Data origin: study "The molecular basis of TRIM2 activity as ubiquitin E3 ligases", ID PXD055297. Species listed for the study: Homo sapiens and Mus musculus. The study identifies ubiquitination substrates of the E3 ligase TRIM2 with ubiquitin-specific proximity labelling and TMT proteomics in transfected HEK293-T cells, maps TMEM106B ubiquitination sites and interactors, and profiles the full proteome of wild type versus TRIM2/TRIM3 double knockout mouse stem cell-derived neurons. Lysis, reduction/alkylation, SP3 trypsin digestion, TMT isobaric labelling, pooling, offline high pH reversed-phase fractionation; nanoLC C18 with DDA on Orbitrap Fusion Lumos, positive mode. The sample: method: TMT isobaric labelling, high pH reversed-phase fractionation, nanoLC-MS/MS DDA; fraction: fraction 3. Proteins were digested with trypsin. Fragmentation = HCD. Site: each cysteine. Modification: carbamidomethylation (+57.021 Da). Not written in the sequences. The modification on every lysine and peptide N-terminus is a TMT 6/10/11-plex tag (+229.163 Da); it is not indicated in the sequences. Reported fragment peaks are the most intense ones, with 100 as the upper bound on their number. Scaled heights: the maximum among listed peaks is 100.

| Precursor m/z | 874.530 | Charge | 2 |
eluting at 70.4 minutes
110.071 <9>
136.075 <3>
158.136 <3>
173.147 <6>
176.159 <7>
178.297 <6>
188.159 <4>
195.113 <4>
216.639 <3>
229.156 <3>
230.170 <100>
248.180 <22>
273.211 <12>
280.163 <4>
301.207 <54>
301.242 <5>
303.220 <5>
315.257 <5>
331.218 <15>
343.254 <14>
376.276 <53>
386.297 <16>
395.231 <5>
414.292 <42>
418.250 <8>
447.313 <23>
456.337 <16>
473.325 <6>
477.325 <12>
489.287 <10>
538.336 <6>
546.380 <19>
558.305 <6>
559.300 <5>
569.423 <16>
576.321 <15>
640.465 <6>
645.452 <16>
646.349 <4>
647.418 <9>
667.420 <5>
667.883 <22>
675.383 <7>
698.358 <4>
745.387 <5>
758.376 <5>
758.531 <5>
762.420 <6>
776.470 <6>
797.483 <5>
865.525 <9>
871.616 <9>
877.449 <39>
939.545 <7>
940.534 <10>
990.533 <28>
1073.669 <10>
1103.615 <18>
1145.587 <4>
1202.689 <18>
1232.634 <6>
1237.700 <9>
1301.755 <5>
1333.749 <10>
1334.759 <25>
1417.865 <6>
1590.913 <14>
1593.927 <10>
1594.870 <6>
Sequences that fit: {"TSASVSDIIVVAK": "99%"}
Modifications: only the fixed ones; Elemental formula: C72[13C]8H140N16[15N]2O24; Calculated monoisotopic mass: 1747.0497 Da; Bonds covered: 12 of 12; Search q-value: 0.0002; Observed mass: 1747.045 Da; Order not fixed by the main ion series: none
Peaks accounted for:
| m/z | ion |
|---|---|
| 376.276 | y1 |
| 447.313 | y2 |
| 546.380 | y3 |
| 645.452 | y4 |
| 758.531 | y5 |
| 871.616 | y6 |
| 1073.669 | y8 |
| 1417.865 | y12 |
| 331.218 | b1 |
| 418.250 | b2 |
| 489.287 | b3 |
| 576.321 | b4 |
| 675.383 | b5 |
| 762.420 | b6 |
| 877.449 | b7 |
| 990.533 | b8 |
| 1103.615 | b9 |
| 1202.689 | b10 |
| 1301.755 | b11 |
| 558.305 | b4-H2O |
| 303.220 | a1 |
| 865.525 | prec-H2O²⁺ |
| 230.170 | whole tag |